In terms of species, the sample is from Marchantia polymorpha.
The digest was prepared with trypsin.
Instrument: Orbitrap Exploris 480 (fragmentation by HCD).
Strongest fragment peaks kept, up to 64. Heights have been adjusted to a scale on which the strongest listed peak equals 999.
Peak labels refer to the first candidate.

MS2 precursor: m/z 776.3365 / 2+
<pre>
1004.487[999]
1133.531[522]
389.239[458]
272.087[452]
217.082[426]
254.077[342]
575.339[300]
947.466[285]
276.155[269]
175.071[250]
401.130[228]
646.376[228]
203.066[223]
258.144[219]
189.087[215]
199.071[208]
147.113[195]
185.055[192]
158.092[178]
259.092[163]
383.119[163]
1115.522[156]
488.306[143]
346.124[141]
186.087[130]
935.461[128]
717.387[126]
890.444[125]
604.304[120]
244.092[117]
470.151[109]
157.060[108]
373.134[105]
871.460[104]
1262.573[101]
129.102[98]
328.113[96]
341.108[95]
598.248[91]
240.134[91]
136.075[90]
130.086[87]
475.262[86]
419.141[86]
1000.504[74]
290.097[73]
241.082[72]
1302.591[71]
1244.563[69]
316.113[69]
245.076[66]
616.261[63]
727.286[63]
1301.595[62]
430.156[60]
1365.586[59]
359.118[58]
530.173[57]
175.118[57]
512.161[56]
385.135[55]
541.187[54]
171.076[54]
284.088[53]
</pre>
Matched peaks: 129.10 is y1-H2O, 130.09 is y1-NH3, 147.11 is y1, 175.07 is a2, 185.06 is b2-H2O, 189.09 is int. SE-CO, 199.07 is int. SE-H2O, 203.07 is b2, 217.08 is int. SE, 241.08 is int. EE-H2O, 244.09 is int. EGG, 245.08 is int. DE, 258.14 is y2-H2O, 259.09 is int. EE, 272.09 is b3-H2O, 276.16 is y2, 290.10 is b3, 316.11 is int. EEG, 328.11 is int. SEE-H2O, 346.12 is int. SEE, 359.12 is int. EGGD, 373.13 is int. EEGG, 389.24 is y3, 401.13 is b4-H2O, 419.14 is b4, 488.31 is y4, 530.17 is b5-H2O, 575.34 is y5, 646.38 is y6, 890.44 is y8, 947.47 is y9, 1004.49 is y10, 1115.52 is y11-H2O, 1133.53 is y11, 1244.56 is y12-H2O, 1262.57 is y12
Candidates: {"DSSEEGGDEASVIEK": "very strong"}
Modifications: none
Elemental formula: C61H98N16O31
Share of listed intensity explained: 73%
Backbone bonds with an ion: 12 of 14
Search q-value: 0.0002
From protein: H(+)-exporting diphosphatase (AXG93_4689s1650, A0A176WKK0)
Termini: one end was not made by the enzyme
Residues the ladder does not order: D1-S2, D8-E9